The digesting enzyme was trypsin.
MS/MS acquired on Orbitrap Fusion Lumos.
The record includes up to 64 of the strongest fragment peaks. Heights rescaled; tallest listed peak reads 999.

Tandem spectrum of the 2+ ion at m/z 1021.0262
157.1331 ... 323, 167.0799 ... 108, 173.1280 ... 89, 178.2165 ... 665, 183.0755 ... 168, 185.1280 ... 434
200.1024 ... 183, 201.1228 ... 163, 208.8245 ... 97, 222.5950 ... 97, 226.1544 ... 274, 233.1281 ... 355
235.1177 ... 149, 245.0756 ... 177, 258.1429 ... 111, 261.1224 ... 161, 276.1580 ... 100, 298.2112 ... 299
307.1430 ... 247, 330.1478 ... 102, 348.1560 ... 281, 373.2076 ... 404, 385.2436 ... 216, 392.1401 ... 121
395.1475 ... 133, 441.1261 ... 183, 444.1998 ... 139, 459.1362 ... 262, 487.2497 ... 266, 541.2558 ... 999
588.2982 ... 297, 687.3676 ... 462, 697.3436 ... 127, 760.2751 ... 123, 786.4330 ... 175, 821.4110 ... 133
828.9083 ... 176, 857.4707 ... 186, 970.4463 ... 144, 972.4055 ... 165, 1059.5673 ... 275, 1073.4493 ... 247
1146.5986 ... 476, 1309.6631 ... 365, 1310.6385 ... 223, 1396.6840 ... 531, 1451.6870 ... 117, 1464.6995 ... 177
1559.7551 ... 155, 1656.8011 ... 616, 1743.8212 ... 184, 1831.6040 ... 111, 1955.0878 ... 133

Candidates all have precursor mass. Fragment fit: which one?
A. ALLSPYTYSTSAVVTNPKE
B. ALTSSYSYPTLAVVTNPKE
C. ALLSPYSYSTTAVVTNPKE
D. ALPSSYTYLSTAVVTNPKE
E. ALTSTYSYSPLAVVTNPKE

ALLSPYSYSTTAVVTNPKE (C). Counting the matched b and y ions gives 15 for A, 9 for B, 17 for C, 8 for D and 8 for E.

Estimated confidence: 99%
Peak labels:
y2	276.1580
y3	373.2076
y4	487.2497
y5	588.2982
y6	687.3676
y7	786.4330
y8	857.4707
y10	1059.5673
y11	1146.5986
y12	1309.6631
y13	1396.6840
y14	1559.7551
y15	1656.8011
y15²⁺	828.9083
b2	185.1280
b3	298.2112
b4	385.2436
y2-H2O	258.1429
a2	157.1331
int(LS-CO)	173.1280
int(LS)	201.1228
int(PK)	226.1544
int(PY-CO)	233.1281
int(PY)	261.1224
int(SPY)	348.1560